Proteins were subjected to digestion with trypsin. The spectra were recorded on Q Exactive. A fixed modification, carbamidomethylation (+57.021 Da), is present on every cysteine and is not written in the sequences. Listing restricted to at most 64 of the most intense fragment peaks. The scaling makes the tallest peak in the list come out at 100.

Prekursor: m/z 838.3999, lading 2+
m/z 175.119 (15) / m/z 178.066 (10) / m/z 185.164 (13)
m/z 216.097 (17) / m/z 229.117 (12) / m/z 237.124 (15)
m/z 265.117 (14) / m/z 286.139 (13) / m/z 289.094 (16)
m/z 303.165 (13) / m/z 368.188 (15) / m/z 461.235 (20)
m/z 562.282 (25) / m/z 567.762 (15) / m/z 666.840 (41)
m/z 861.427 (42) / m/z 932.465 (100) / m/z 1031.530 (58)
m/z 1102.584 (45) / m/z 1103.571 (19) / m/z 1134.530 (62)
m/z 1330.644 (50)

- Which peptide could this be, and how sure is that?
  IDGCQAVADAITAEGGK
Confidence: confident
Could also be: none in contention

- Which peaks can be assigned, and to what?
  229.12 b2
286.14 b3
289.09 internal CQ
461.24 y5
562.28 y6
861.43 y9
932.47 y10
1031.53 y11

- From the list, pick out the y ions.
  y5, y6, y9, y10 and y11.

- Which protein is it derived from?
  Probable short-chain dehydrogenase (PA1828, Q9I2R7), residues 45 to 61.